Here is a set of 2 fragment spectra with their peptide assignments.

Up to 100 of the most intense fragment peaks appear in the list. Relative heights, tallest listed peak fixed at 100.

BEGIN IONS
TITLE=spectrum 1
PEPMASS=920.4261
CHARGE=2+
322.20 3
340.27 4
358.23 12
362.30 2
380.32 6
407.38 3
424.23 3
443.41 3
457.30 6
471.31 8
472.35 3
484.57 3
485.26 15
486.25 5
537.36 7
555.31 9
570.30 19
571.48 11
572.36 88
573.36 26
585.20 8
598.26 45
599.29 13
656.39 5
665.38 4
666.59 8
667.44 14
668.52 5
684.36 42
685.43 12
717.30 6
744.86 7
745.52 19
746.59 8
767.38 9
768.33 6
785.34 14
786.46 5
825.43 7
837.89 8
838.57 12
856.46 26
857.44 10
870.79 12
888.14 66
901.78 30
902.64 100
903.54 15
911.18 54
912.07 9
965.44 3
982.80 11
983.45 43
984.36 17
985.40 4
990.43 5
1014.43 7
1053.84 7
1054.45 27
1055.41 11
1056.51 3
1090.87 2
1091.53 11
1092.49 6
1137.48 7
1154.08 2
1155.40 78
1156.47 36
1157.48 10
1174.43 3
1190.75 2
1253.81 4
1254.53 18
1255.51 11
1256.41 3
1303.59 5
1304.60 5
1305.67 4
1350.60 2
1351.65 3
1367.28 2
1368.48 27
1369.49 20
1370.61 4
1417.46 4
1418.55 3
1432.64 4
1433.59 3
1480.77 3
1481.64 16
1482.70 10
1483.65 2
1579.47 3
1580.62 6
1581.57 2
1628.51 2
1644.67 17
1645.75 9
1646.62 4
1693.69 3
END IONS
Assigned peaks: b3-H2O = 340.27, b3 = 358.23, y3 = 407.38, b4 = 471.31, b4+i = 472.35, b5 = 585.20, a6 = 656.39, y5 = 665.38, b6-NH3 = 667.44, b6-NH3+i = 668.52, b6 = 684.36, b6+i = 685.43, b7-H2O = 767.38, b7 = 785.34, b7+i = 786.46, y6 = 825.43, b8 = 856.46, b8+i = 857.44, precursor-H2O^2 = 911.18, y8-H2O = 965.44, y8 = 983.45, y8+i = 984.36, b10 = 1014.43, y9 = 1054.45, y9+i = 1055.41, y10-H2O = 1137.48, y10 = 1155.40, y10+i = 1156.47, b11 = 1174.43, y11 = 1254.53, y11+i = 1255.51, b12 = 1303.59, y12-H2O = 1350.60, y12-NH3 = 1351.65, y12 = 1368.48, y12+i = 1369.49, b13 = 1432.64, b13+i = 1433.59, y13 = 1481.64, y13+i = 1482.70, b14 = 1579.47, y14 = 1644.67, y14+i = 1645.75
Best match: GHYLNVTAGTC[Carbamidomethyl]EEM[Oxidation]LK with an M+1 precursor (almost certain)
Observed mass: 1838.838 Da (M+1 peak)

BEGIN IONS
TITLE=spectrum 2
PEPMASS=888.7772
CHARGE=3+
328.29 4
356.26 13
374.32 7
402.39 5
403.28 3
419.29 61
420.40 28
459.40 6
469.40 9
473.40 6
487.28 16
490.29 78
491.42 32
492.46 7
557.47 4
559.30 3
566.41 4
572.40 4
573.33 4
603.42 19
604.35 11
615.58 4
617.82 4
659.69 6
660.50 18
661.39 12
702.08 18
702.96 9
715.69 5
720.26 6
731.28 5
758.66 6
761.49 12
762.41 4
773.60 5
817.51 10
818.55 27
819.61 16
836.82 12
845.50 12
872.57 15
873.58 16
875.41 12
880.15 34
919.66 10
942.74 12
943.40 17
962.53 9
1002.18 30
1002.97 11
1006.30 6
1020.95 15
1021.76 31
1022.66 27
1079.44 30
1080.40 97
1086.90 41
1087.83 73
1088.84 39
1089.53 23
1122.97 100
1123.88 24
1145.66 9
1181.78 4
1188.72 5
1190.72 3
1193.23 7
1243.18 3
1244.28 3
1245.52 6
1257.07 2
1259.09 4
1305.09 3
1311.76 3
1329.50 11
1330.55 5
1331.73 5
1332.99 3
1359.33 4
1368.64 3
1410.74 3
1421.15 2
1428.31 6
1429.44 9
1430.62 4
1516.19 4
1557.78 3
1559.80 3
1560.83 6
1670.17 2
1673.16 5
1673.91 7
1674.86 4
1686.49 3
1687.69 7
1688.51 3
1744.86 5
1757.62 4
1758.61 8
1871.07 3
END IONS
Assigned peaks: b3-H2O = 356.26, b3 = 374.32, y3 = 419.29, b4 = 487.28, y4 = 490.29, y4+i = 491.42, b5-H2O = 566.41, y5 = 603.42, y12^2 = 617.82, y6 = 660.50, y7 = 761.49, y7+i = 762.41, y8 = 818.55, y8+i = 819.61, b15^2 = 836.82, b16^2 = 872.57, y9 = 919.66, b18-H2O^2 = 942.74, b8 = 943.40, b19^2 = 1002.18, b20-H2O^2 = 1021.76, b21^2 = 1086.90, b22^2 = 1122.97, b12 = 1329.50, b12+i = 1330.55, b13-H2O = 1410.74, b14 = 1559.80
Best match: EMLLPDDEDATVVMLATGTGIAPFR with an M+2 precursor (almost certain)
Observed mass: 2663.310 Da (M+2 peak)

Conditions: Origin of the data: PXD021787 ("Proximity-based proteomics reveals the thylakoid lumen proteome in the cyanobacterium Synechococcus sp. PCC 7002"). Species in the dataset: Synechococcus sp. and Picosynechococcus sp. PCC 7002. The sample was digested using trypsin. Acquisition instrument: Q Exactive HF-X. Fragment m/z values are accurate only to about 0.5.